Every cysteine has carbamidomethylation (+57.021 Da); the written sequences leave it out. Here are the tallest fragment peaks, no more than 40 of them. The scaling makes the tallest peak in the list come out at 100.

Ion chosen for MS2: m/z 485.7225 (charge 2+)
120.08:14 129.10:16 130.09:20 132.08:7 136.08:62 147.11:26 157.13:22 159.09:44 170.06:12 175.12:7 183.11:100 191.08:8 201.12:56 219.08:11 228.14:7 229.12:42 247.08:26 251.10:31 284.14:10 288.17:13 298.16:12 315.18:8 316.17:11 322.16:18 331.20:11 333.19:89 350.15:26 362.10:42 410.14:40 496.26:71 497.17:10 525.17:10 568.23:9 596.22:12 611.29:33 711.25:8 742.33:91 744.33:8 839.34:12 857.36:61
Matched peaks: 742.33 [y5], 333.19 [y2], 496.26 [y3], 136.08 [imm. Y], 857.36 [y6], 201.12 [a2], 159.09 [imm. W], 229.12 [b2], 362.10 [N[+0.9840]MD internal], 410.14 [MDY internal], 611.29 [y4], 247.08 [N[+0.9840]M internal], 350.15 [YW internal], 147.11 [y1], 130.09 [y1-17], 322.16 [YW-28 internal], 129.10 [y1-18], 596.22 [MDYW internal], 839.34 [y6-18], 316.17 [y2-17], 219.08 [N[+0.9840]M-28 internal], 525.17 [N[+0.9840]MDY internal], 315.18 [y2-18]
Best candidate: LN[+0.9840]MDYWK
Posterior probability: 0.99
Next best: none found
PTMs: deamidation on N2 | Elemental formula: C45H63N9O13S | Calculated mass: 969.4266 Da | Bonds covered: 6 of 6 | Organism: Homo sapiens | Stretches of unproven order: none

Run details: The sample was taken from Homo sapiens. Proteins were digested with trypsin. Fragmentation by HCD.